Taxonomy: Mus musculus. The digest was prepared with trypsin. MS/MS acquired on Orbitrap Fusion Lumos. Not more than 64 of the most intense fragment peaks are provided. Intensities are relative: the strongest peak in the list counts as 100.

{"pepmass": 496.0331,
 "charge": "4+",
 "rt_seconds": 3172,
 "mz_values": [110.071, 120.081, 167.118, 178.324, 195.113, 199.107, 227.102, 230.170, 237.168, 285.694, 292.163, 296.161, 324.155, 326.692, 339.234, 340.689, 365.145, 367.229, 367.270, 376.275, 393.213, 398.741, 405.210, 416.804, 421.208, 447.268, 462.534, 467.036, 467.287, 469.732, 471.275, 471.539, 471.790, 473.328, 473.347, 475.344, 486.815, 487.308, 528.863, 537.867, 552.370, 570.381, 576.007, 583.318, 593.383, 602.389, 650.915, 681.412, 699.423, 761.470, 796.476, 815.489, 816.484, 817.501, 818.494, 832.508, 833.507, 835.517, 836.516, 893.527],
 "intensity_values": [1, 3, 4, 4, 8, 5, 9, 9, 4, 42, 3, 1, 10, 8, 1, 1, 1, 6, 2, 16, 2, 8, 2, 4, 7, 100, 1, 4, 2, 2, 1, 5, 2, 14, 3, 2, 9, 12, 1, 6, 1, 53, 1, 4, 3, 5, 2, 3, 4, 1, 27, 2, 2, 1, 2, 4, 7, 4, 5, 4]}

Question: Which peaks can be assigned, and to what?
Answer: 376.28 -> y1, 475.34 -> y2, 416.80 -> y3(2+), 473.35 -> y4(2+), 537.87 -> y5(2+), 602.39 -> y6(2+), 650.92 -> y7(2+), 367.23 -> b1, 528.86 -> y5-18(2+), 593.38 -> y6-18(2+), 583.32 -> b3-98, 292.16 -> b3-98(2+), 340.69 -> b4-98(2+), 405.21 -> b5-98(2+), 469.73 -> b6-98(2+), 339.23 -> a1, 471.54 -> parent-98(4+), 110.07 -> Imm-H, 120.08 -> Imm-F, 230.17 -> cleaved tag, 471.79 -> parent-98(4+) isotope

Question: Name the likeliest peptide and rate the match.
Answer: [+229.1629]-HFS[+79.9663]PEELK[+229.1629]VK[+229.1629]
Match probability: 0.99

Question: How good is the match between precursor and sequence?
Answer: The calculated m/z comes out at 496.0336, for an error of -1.1 ppm.

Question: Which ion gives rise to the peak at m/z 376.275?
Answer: The identity of the m/z 376.275 peak is y1: the last residue (K), charge 1+.

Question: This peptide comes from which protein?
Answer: Alpha-crystallin B chain (Cryab, P23927), residues 83 to 92.

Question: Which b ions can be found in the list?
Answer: b1.